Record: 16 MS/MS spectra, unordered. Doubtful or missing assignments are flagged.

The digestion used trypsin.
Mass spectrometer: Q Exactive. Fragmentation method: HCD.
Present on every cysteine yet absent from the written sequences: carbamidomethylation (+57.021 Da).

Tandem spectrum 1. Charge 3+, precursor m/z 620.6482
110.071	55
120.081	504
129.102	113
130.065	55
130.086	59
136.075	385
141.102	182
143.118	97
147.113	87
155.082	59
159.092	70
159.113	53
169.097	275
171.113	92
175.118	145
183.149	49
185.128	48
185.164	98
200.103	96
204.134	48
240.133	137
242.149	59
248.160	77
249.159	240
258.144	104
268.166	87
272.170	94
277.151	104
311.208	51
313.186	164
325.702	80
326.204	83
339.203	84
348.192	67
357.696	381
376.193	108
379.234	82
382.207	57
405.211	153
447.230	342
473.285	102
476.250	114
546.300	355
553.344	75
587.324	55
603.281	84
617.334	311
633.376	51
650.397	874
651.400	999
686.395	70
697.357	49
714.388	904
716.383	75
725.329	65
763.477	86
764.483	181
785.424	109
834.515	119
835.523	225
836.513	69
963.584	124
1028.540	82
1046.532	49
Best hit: GLSVGVGDEGGFAPAVASNR
Match confidence: 99%
Also possible: nothing close
Modifications: none
Stretches of unproven order: G1-L2, V4-E9, G10-F12, S18-N19
Identified fragments: {"imm. F": 120.081, "a2+": 143.118, "b2+": 171.113, "y1+": 175.118, "b3-H2O+": 240.133, "int AVA": 242.149, "b3+": 258.144, "int PAV": 268.166, "int VGVG": 313.186, "b4-H2O+": 339.203, "y7++": 357.696, "y3+": 376.193, "y4+": 447.230, "y5+": 546.300, "y6+": 617.334, "y7-NH3+": 697.357, "y7+": 714.388, "y8+": 785.424, "y11+": 1046.532}

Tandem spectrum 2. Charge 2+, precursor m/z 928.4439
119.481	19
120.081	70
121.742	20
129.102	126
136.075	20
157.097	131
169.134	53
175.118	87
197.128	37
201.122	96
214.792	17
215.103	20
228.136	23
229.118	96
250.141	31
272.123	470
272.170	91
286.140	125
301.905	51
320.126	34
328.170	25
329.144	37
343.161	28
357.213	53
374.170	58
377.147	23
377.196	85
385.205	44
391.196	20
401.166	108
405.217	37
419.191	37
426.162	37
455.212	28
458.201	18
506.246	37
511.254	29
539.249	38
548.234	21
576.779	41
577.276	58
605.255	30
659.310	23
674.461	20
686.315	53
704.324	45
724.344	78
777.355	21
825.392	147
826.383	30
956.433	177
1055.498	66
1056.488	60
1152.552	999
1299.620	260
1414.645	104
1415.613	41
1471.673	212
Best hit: GVDLGDFPVMTFAEAMR
Match confidence: 99%
Also possible: nothing close
Modifications: none
Stretches of unproven order: G1-V2, A13-E14, A15-M16
Identified fragments: {"imm. F": 120.081, "a2+": 129.102, "b2+": 157.097, "int PV-CO": 169.134, "y1+": 175.118, "int PV": 197.128, "int DL-CO": 201.122, "int VD": 215.103, "int DL": 229.118, "b3+": 272.123, "int DLG": 286.140, "int GDF": 320.126, "int PVM": 328.170, "a4+": 357.213, "y3+": 377.196, "b4+": 385.205, "int DLGD": 401.166, "int FAEA": 419.191, "b6-H2O+": 539.249, "y10++": 576.779, "y5+": 577.276, "b7-H2O+": 686.315, "b7+": 704.324, "y6+": 724.344, "y7+": 825.392, "y8+": 956.433, "y9+": 1055.498, "y10+": 1152.552, "y11+": 1299.620, "y12+": 1414.645, "y13+": 1471.673}

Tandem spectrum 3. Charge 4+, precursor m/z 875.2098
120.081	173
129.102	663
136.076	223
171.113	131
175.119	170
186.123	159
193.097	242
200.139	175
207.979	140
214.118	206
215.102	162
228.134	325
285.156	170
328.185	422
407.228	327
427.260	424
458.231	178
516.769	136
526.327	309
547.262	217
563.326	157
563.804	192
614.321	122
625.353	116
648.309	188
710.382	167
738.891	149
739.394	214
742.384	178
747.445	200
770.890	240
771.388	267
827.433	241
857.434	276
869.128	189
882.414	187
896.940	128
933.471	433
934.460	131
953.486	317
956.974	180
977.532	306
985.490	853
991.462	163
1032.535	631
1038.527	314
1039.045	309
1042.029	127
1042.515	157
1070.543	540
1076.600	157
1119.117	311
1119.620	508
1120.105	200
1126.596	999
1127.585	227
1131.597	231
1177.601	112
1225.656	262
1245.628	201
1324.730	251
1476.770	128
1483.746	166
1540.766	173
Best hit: GYTGKPITDVVNIGIGGSDLGPYM[Oxidation]VTEALRPYK
Match confidence: 99%
Also possible: nothing close
Modifications: oxidation on M24
Stretches of unproven order: G1-D9, G17-D19, P22-M24, T26-E27, A28-L29, P31-K33
Identified fragments: {"y1-H2O+": 129.102, "imm. Y": 136.076, "a2+": 193.097, "int GIG": 228.134, "int NIG": 285.156, "y3+": 407.228, "b9-H2O++": 458.231, "b10++": 516.769, "y4+": 563.326, "b12-H2O++": 614.321, "int PITDVV": 625.353, "y12-CH4SO++": 710.382, "y13-CH4SO++": 738.891, "y13-CH4SO++ M+1": 739.394, "y12++": 742.384, "y6+": 747.445, "y13++": 770.890, "y13++ M+1": 771.388, "y14++": 827.433, "b9+": 933.471, "y18-CH4SO++": 953.486, "y17++": 956.974, "y8+": 977.532, "y18++": 985.490, "b10+": 1032.535, "y19++": 1042.029, "y20++": 1070.543, "y9+": 1076.600, "b11+": 1131.597, "b12+": 1245.628, "y13-CH4SO+": 1476.770, "y12+": 1483.746, "y13+": 1540.766}

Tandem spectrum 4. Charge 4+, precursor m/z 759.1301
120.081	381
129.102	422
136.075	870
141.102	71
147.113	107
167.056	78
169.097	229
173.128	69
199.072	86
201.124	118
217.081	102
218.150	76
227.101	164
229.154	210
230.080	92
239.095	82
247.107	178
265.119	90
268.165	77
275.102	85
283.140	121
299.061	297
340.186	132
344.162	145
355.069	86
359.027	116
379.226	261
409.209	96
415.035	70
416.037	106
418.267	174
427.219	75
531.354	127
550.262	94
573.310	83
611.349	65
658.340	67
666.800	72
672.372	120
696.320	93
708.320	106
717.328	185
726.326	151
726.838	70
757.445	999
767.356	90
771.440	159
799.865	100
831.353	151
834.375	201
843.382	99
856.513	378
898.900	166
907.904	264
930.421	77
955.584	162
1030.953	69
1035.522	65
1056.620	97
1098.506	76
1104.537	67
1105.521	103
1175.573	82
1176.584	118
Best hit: DGKPIFHYM[Oxidation]GTSTFSEYTVVPEISLAK
Match confidence: 99%
Also possible: nothing close
Modifications: oxidation on M9
Stretches of unproven order: D1-M9, G10-T13, P21-E22, S24-L25
Identified fragments: {"imm. F": 120.081, "y1-H2O+": 129.102, "imm. Y": 136.075, "y1+": 147.113, "int SE-H2O": 199.072, "y2-NH3+": 201.124, "int SE": 217.081, "y2+": 218.150, "int PE": 227.101, "int YT-H2O": 247.107, "int YT": 265.119, "b3-H2O+": 283.140, "int PEI": 340.186, "y7++": 379.226, "y4+": 418.267, "int PEIS": 427.219, "y5+": 531.354, "b12-H2O++": 666.800, "b13-H2O++": 717.328, "b13++": 726.326, "y7+": 757.445, "b14++": 799.865, "b15-H2O++": 834.375, "b15++": 843.382, "y8+": 856.513, "b16-H2O++": 898.900, "b16++": 907.904, "y9+": 955.584, "b18-H2O++": 1030.953, "y10+": 1056.620, "b9+": 1105.521}

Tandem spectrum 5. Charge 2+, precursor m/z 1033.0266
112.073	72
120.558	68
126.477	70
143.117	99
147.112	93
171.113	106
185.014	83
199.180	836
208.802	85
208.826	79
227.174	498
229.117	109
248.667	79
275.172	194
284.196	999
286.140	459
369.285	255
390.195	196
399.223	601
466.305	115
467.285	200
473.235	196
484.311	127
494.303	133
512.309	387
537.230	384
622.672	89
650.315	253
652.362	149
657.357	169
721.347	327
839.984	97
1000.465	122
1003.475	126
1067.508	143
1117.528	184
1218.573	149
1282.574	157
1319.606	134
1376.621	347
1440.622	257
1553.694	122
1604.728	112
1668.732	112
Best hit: IIGIDLGTTNSCVAIM[Oxidation]DGAK
Match confidence: 90%
Also possible: nothing close
Modifications: oxidation on M16
Stretches of unproven order: G7-T8, T9-V13, G18-A19
Identified fragments: {"int IG-CO": 143.117, "y1+": 147.112, "int IG": 171.113, "a2+": 199.180, "b2+": 227.174, "int ID": 229.117, "y3+": 275.172, "b3+": 284.196, "int GID": 286.140, "y4+": 390.195, "int IGID": 399.223, "y5-CH4SO+": 473.235, "a5+": 484.311, "b5-H2O+": 494.303, "b5+": 512.309, "y5+": 537.230, "y6+": 650.315, "y7-CH4SO+": 657.357, "y7+": 721.347, "y11-CH4SO+": 1117.528, "y12-CH4SO+": 1218.573, "y12+": 1282.574, "y14+": 1440.622, "y15+": 1553.694, "y16+": 1668.732}

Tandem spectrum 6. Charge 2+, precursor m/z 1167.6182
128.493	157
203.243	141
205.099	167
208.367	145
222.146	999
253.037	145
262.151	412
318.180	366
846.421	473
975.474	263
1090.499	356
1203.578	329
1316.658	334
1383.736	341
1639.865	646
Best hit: GFIVDYPILLLDEPTASLDSR
Match confidence: 90%
Also possible: nothing close
Modifications: none
Stretches of unproven order: G1-F2, V4-Y6, P7-L9, P14-D19, S20-R21
Identified fragments: {"b2+": 205.099, "y2+": 262.151, "b3+": 318.180, "y8+": 846.421, "y9+": 975.474, "y10+": 1090.499, "y11+": 1203.578, "y12+": 1316.658, "y15+": 1639.865}

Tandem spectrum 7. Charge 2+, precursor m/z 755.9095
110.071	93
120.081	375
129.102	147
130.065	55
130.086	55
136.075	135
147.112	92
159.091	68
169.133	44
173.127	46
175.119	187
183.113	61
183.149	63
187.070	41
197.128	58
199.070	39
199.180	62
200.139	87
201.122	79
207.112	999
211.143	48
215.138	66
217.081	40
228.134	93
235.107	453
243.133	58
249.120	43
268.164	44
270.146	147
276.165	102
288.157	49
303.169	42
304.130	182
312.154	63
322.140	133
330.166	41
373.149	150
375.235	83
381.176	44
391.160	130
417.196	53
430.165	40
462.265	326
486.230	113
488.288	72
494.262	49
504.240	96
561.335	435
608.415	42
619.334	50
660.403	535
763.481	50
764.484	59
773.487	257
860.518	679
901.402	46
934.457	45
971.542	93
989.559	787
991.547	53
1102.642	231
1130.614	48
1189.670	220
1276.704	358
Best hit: SFSSLESLVVSVTR
Match confidence: 99%
Also possible: nothing close
Modifications: none
Stretches of unproven order: S1-F2
Identified fragments: {"imm. F": 120.081, "int SL-CO": 173.127, "y1+": 175.119, "int SL-H2O": 183.113, "int ES-H2O": 199.070, "int SL": 201.122, "a2+": 207.112, "int LE-CO": 215.138, "int ES": 217.081, "b2+": 235.107, "int LE": 243.133, "y2+": 276.165, "b3-H2O+": 304.130, "int SLE-H2O": 312.154, "b3+": 322.140, "int SLE": 330.166, "y3+": 375.235, "b4-H2O+": 391.160, "int SSLE": 417.196, "y4+": 462.265, "b5-H2O+": 504.240, "y5+": 561.335, "y6+": 660.403, "y7+": 773.487, "y8+": 860.518, "y9-H2O+": 971.542, "y9+": 989.559, "y10+": 1102.642, "y11+": 1189.670, "y12+": 1276.704}

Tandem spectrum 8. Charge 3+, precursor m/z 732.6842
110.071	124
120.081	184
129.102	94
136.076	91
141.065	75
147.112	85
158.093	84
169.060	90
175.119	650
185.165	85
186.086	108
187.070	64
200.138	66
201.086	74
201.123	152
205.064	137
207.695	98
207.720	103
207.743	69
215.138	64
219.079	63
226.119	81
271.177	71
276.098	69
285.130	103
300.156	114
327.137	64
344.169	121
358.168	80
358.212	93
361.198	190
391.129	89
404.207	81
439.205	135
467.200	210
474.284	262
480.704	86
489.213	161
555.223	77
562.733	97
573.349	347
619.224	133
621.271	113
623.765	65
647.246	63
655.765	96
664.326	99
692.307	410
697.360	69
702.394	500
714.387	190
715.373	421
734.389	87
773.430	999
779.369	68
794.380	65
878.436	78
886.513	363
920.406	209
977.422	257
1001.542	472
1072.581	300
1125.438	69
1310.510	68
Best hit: ANSGHPGAPMGM[Oxidation]ADIAEVLWR
Match confidence: 99%
Also possible: nothing close
Modifications: oxidation on M12
Stretches of unproven order: A1-N2, S3-H5, P6-G7, P9-M10
Identified fragments: {"imm. H": 110.071, "a2+": 158.093, "b2-NH3+": 169.060, "y1+": 175.119, "b2+": 186.086, "int AD": 187.070, "int AE": 201.086, "int GM[Oxidation]": 205.064, "int M[Oxidation]A": 219.079, "int PGA": 226.119, "int ADI": 300.156, "y2-NH3+": 344.169, "y2+": 361.198, "int GM[Oxidation]AD": 391.129, "a5+": 439.205, "b5+": 467.200, "y3+": 474.284, "b11-NH3++": 480.704, "b11++": 489.213, "b12++": 562.733, "y4+": 573.349, "int PMGM[Oxidation]AD": 619.224, "b7+": 621.271, "b14-NH3++": 647.246, "b14++": 655.765, "b8+": 692.307, "y5+": 702.394, "y6+": 773.430, "y14-H2O++": 779.369, "y7+": 886.513, "b10+": 920.406, "b11+": 977.422, "y8+": 1001.542, "y9+": 1072.581, "b14+": 1310.510}

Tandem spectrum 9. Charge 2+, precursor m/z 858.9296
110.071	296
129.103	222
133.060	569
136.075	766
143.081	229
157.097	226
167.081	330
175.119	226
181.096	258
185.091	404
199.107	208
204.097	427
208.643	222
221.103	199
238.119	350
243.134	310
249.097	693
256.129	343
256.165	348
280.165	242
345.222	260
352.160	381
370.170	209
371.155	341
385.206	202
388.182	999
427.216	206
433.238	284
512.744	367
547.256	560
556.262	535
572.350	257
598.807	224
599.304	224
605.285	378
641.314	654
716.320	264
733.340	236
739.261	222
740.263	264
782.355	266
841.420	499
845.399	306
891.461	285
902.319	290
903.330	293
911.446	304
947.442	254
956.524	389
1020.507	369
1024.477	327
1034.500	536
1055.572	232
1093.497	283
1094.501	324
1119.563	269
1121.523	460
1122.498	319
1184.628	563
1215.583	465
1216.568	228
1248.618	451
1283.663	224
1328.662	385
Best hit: GNPTVEVEM[Oxidation]TAAGVVAR
Match confidence: 90%
Also possible: nothing close
Modifications: oxidation on M9
Stretches of unproven order: G1-T4, M9-A11, G13-V14, V15-A16
Identified fragments: {"y1+": 175.119, "y3+": 345.222, "b4-H2O+": 352.160, "b4+": 370.170, "y6+": 572.350, "y9+": 891.461, "y10+": 1020.507, "y11-CH4SO+": 1055.572, "y11+": 1119.563, "b12+": 1216.568, "y12+": 1248.618}

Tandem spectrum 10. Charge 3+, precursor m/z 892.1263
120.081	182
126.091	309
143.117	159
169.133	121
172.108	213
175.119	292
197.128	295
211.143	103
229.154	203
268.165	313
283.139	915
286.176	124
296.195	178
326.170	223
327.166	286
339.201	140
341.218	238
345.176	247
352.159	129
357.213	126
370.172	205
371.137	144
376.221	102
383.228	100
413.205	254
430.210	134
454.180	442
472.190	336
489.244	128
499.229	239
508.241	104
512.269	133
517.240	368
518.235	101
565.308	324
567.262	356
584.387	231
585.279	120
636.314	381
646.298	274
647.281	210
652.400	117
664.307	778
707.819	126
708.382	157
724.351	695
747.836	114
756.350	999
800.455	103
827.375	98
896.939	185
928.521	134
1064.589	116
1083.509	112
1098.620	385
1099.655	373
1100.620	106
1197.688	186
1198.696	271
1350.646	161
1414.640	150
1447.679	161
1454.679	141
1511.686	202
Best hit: ITAAPVVSPLDVPPFANSAM[Oxidation]DGYAVR
Match confidence: 90%
Also possible: nothing close
Modifications: oxidation on M20
Stretches of unproven order: I1-A3, P5-V7, S8-D11, P14-A19, M20-D21, G22-V25
Identified fragments: {"imm. F": 120.081, "y1+": 175.119, "b2-H2O+": 197.128, "b3-H2O+": 268.165, "b3+": 286.176, "int PVV": 296.195, "int PLD": 326.170, "b4-H2O+": 339.201, "b4+": 357.213, "int PVVS": 383.228, "int SPLD": 413.205, "int PFAN": 430.210, "int PFANS": 517.240, "y5+": 565.308, "b7+": 652.400, "y13++": 707.819, "y14-CH4SO++": 724.351, "y14-NH3++": 747.836, "y14++": 756.350, "y7+": 827.375, "b11+": 1064.589, "y13-CH4SO+": 1350.646, "y13+": 1414.640, "y14+": 1511.686}

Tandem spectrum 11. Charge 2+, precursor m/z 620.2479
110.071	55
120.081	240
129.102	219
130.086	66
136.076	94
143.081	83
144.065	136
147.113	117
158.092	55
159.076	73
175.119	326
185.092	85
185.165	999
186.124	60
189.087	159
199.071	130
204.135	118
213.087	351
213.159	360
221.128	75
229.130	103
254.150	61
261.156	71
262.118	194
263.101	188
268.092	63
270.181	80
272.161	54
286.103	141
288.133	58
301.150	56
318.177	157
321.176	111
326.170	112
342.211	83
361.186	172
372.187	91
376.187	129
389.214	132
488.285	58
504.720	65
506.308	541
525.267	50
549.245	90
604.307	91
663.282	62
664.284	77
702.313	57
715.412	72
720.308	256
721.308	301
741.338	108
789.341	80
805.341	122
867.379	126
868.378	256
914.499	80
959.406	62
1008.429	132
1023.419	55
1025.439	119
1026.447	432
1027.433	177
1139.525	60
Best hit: DTSM[Oxidation]SSYMSSK
Match confidence: 70%
Also possible: DTSMSSYM[Oxidation]SSK (15%)
These differ only in where the modification sits.
Identified fragments for the first candidate: {"y1-H2O+": 129.102, "y1-NH3+": 130.086, "imm. Y": 136.076, "y1+": 147.113, "a2+": 189.087, "b2-H2O+": 199.071, "b3-H2O+": 286.103, "y3+": 321.176, "y6+": 702.313, "y7+": 789.341, "y9-CH4SO+": 959.406, "y9+": 1023.419}

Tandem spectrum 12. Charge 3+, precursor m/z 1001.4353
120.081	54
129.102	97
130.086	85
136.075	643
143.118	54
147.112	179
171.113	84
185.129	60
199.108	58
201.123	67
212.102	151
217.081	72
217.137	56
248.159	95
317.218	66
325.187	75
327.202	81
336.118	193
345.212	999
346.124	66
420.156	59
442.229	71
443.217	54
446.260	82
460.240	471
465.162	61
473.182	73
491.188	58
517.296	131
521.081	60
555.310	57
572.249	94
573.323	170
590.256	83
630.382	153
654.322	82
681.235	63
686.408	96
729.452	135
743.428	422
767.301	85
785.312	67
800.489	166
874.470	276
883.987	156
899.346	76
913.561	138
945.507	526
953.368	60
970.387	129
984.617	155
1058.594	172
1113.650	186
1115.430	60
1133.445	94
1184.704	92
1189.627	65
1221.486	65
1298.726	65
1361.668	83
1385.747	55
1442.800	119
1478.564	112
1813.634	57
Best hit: AGEGSYGYNAYSEEYGDMIAMGILDPTK
Match confidence: 90%
Also possible: nothing close
Modifications: none
Stretches of unproven order: A1-Y8, S12-E14, G16-D17
Identified fragments: {"y1-H2O+": 129.102, "y1-NH3+": 130.086, "imm. Y": 136.075, "int GI-CO": 143.118, "y1+": 147.112, "int GI": 171.113, "int IA": 185.129, "int PT": 199.108, "int SE": 217.081, "y2+": 248.159, "y3-H2O+": 327.202, "int YGD": 336.118, "y3+": 345.212, "int SEE": 346.124, "y4-H2O+": 442.229, "y4-NH3+": 443.217, "y4+": 460.240, "int EYGD": 465.162, "y5-H2O+": 555.310, "y5+": 573.323, "y6+": 686.408, "y7+": 743.428, "b8-H2O+": 767.301, "b8+": 785.312, "y8+": 874.470, "b9+": 899.346, "y9+": 945.507, "b10-NH3+": 953.368, "b10+": 970.387, "y10+": 1058.594, "b11-H2O+": 1115.430, "b11+": 1133.445, "y11+": 1189.627, "y13+": 1361.668, "b14+": 1478.564}

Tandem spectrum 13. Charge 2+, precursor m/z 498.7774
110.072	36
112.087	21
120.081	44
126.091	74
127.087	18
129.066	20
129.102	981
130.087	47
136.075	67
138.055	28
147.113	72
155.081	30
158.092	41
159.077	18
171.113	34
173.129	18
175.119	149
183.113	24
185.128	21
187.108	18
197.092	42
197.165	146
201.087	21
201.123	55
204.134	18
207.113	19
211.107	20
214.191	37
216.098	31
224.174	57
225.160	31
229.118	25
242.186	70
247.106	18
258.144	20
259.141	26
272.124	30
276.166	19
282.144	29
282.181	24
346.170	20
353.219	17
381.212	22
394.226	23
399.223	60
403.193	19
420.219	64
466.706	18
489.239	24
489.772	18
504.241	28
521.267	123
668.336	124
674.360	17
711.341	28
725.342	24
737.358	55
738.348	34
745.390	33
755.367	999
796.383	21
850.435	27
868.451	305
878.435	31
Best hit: KISFTGSTR
Match confidence: 99%
Also possible: nothing close
Modifications: none
Protein match: Aldehyde dehydrogenase domain-containing protein (BJF96_g9257, A0AA45AHS3)
Stretches of unproven order: G6-S7
Identified fragments: {"imm. R-NH3": 112.087, "imm. F": 120.081, "y1-NH3+": 158.092, "int TG": 159.077, "int IS-CO": 173.129, "y1+": 175.119, "int IS-H2O": 183.113, "int IS": 201.123, "a2+": 214.191, "b2-H2O+": 224.174, "b2-NH3+": 225.160, "b2+": 242.186, "y2-NH3+": 259.141, "y2+": 276.166, "y3-NH3+": 346.170, "y4-NH3+": 403.193, "y4+": 420.219, "parent-H2O++": 489.772, "y5-NH3+": 504.241, "y5+": 521.267, "y6+": 668.336, "y7-H2O+": 737.358, "y7+": 755.367, "y8-H2O+": 850.435, "y8+": 868.451}

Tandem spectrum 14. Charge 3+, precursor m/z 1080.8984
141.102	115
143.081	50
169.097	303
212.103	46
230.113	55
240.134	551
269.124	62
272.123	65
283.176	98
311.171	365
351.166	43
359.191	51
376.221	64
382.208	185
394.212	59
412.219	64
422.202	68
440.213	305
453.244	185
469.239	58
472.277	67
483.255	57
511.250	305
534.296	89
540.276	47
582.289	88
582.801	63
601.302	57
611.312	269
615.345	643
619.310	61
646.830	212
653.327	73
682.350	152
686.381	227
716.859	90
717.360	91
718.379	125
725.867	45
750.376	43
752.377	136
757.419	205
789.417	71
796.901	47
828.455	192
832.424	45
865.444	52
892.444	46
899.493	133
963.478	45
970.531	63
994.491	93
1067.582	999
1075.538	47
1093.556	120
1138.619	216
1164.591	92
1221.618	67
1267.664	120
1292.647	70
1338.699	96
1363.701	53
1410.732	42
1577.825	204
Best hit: TGSLIM[Oxidation]VFEVAGAASAAAPAAAEAPAAAAAPAASAAK
Match confidence: 90%
Also possible: nothing close
Modifications: oxidation on M6
Stretches of unproven order: T1-L4, S15-A18, P19-A21, P31-A33, S34-K37
Identified fragments: {"int AP-CO": 141.102, "int AA": 143.081, "int AP": 169.097, "int AAS-H2O": 212.103, "int AAS": 230.113, "int AAP": 240.134, "int AAE": 272.123, "int AAAP": 311.171, "b4+": 359.191, "y4+": 376.221, "int PAAAA": 382.208, "int PAAAE": 440.213, "int PAAAAA": 453.244, "int PAASAA": 469.239, "b5+": 472.277, "int PAAAEA": 511.250, "y13++": 534.296, "b6-H2O+": 601.302, "y7+": 615.345, "b6+": 619.310, "y8+": 686.381, "b7+": 718.379, "y9+": 757.419, "y19++": 789.417, "y10+": 828.455, "b8+": 865.444, "y11+": 899.493, "y12+": 970.531, "b9+": 994.491, "y13+": 1067.582, "b10-H2O+": 1075.538, "b10+": 1093.556, "y14+": 1138.619, "b11+": 1164.591, "b12+": 1221.618, "y15+": 1267.664, "b13+": 1292.647, "y16+": 1338.699, "b14+": 1363.701, "y19+": 1577.825}

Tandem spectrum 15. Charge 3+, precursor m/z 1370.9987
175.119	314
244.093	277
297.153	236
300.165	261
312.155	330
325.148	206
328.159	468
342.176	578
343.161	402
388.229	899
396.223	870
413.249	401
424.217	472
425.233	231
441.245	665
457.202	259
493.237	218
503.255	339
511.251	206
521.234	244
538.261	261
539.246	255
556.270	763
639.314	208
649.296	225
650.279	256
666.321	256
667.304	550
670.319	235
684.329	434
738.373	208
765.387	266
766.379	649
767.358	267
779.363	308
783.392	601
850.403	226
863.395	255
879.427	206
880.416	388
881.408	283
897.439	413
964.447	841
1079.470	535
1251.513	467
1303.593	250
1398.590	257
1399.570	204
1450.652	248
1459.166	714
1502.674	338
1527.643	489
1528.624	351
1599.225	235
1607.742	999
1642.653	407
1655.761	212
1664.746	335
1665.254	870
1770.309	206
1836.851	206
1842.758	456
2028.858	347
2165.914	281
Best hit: LGGNVDQVNPLSPVDLVIDHSVTVDEFGDDNAFEDNVR
Match confidence: 90%
Also possible: nothing close
Modifications: none
Stretches of unproven order: L1-N4, P10-L11, P13-D15, L16-D19, S21-V22, T23-V24, G28-D29, F33-E34, N36-V37
Identified fragments: {"y1+": 175.119, "int DQ": 244.093, "int PVD": 312.155, "b4-NH3+": 325.148, "int GGNV": 328.159, "b4+": 342.176, "int VDQ": 343.161, "y3+": 388.229, "a5+": 413.249, "b5-NH3+": 424.217, "b5+": 441.245, "int NVDQ": 457.202, "y4+": 503.255, "b6-H2O+": 538.261, "b6-NH3+": 539.246, "b6+": 556.270, "b7-H2O+": 666.321, "b7-NH3+": 667.304, "b7+": 684.329, "b8-H2O+": 765.387, "b8-NH3+": 766.379, "y6+": 779.363, "b8+": 783.392, "y7+": 850.403, "b9-H2O+": 879.427, "b9-NH3+": 880.416, "b9+": 897.439, "y8+": 964.447, "y9+": 1079.470, "y11+": 1251.513, "y23++": 1303.593, "y12+": 1398.590, "y26-NH3++": 1450.652, "y26++": 1459.166, "y27++": 1502.674, "y13+": 1527.643, "y29-NH3++": 1599.225, "y29++": 1607.742, "y14+": 1642.653, "y30-H2O++": 1655.761, "y16+": 1842.758, "y18+": 2028.858, "y19+": 2165.914}

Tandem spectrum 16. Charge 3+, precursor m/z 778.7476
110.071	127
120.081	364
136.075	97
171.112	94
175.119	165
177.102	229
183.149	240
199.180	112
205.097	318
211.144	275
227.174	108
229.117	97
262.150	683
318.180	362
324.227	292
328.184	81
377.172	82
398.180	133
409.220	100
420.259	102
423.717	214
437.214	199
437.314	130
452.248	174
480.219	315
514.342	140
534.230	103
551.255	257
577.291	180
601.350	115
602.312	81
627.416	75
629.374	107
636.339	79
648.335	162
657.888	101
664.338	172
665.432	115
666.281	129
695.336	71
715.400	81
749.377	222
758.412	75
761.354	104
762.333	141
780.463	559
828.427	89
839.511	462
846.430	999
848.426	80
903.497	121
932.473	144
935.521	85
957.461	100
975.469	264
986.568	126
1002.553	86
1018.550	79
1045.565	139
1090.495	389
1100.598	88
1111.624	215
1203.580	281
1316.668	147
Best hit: GFIVDYPILLLDEPTASLDSR
Match confidence: 99%
Also possible: nothing close
Modifications: none
Stretches of unproven order: G1-F2, V4-Y6, P7-L9, S17-L18
Identified fragments: {"imm. F": 120.081, "imm. Y": 136.075, "y1+": 175.119, "a2+": 177.102, "int PI-CO": 183.149, "int IL-CO": 199.180, "b2+": 205.097, "int PI": 211.144, "int IL": 227.174, "int LD": 229.117, "y2+": 262.150, "b3+": 318.180, "int PIL": 324.227, "int IVD": 328.184, "y3+": 377.172, "y8++": 423.717, "int PILL": 437.314, "y5+": 577.291, "y6+": 648.335, "b6+": 695.336, "y7+": 749.377, "y8-H2O+": 828.427, "y8+": 846.430, "y9-H2O+": 957.461, "y9+": 975.469, "b9+": 1018.550, "y10+": 1090.495, "y11+": 1203.580, "y12+": 1316.668}